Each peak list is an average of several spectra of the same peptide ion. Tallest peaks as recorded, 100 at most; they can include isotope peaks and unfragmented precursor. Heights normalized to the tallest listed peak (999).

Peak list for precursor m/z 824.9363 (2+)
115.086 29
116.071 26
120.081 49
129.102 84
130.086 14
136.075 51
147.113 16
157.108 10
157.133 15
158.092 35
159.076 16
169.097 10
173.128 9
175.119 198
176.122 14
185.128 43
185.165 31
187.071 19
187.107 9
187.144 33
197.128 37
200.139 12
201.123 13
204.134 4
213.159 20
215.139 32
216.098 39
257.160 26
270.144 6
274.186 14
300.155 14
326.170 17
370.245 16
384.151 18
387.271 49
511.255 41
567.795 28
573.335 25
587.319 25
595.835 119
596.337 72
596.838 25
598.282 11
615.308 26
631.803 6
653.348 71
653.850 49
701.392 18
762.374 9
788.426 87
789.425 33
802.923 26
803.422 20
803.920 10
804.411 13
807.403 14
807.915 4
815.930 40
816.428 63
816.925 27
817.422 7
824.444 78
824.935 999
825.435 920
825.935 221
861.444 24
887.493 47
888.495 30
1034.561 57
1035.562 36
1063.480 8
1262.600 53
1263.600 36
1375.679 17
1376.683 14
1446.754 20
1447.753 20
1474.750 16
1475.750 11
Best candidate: LTEDRFVSQGELVR
Confidence: 99%
PTMs: none
Monoisotopic mass: 1647.8580 Da
Protein: HTH-type transcriptional repressor AllR (allR, P0ACN4)
Location: 242-255
Order taken from the database: L1-T2, G10-E11
Annotation: y1 at 175.12 | y2 at 274.19 | y3 at 387.27 | y5 at 573.34 | y6 at 701.39 | y7 at 788.43 | y8 at 887.49 | y9 at 1034.56 | y10++ at 595.84 | y11++ at 653.35 | b2 at 215.14 | b5 at 615.31 | b6 at 762.37 | b7 at 861.44 | b11 at 1262.60 | b11++ at 631.80 | b12 at 1375.68 | b13 at 1474.75 | y1-H2O at 157.11 | y1-NH3 at 158.09 | y2-NH3 at 257.16 | y3-NH3 at 370.25 | y10-NH3++ at 587.32 | b2-H2O at 197.13 | b3-H2O at 326.17 | b5-NH3 at 598.28 | a2 at 187.14 | a13 at 1446.75 | precursor-H2O++ at 815.93 | precursor-NH3++ at 816.43 | precursor++ at 824.94 | internal-GE-CO at 159.08 | internal-VS-H2O at 169.10 | internal-LV-CO at 185.17 | internal-GE at 187.07 | internal-VS at 187.11 | internal-LV at 213.16 | internal-SQ at 216.10 | internal-GEL at 300.16 | immonium F at 120.08 | y1 isotope at 176.12 | y10++ isotope at 596.34 | y10++ 2nd isotope at 596.84 | y11++ isotope at 653.85 | y7 isotope at 789.43 | precursor-NH3++ isotope at 816.93 | precursor-NH3++ 2nd isotope at 817.42 | precursor++ isotope at 825.44 | precursor++ 2nd isotope at 825.94 | y8 isotope at 888.50 | y9 isotope at 1035.56 | b11 isotope at 1263.60 | b12 isotope at 1376.68 | a13 isotope at 1447.75 | b13 isotope at 1475.75

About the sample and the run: This sample is of Escherichia coli origin. Fragmentation mode: HCD.